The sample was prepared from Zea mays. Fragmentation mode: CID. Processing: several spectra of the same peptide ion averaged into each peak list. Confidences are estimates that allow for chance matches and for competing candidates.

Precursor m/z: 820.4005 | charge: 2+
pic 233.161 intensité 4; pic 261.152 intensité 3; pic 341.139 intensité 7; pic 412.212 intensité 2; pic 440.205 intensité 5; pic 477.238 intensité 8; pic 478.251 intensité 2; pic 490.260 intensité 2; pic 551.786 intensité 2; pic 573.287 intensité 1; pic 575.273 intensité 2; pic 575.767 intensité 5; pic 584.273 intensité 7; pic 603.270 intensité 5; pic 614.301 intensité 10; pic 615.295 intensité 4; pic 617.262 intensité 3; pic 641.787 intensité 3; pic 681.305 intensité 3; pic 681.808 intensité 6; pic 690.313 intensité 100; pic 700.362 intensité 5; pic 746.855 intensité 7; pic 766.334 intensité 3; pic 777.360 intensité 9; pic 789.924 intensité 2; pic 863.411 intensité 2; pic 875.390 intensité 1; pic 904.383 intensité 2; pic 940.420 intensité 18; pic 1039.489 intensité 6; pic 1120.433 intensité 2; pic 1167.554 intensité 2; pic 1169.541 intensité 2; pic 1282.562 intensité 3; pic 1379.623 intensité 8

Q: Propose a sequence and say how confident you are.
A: FLPDQVYYHGC(+57.02)LK, 0.99

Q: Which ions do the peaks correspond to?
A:
mz,ion
233.161,a2+
261.152,b2+
341.139,int. PDQ
440.205,int. PDQV
477.238,y4+
575.767,y9-NH3++
584.273,y9++
603.270,int. PDQVY
614.301,y5+
615.295,y5+ isotope
641.787,y10++
681.305,y11-H2O++
690.313,y11++
700.362,b6+
746.855,y12++
766.334,int. PDQVYY
777.360,y6+
863.411,b7+
940.420,y7+
1039.489,y8+
1167.554,y9+
1282.562,y10+
1379.623,y11+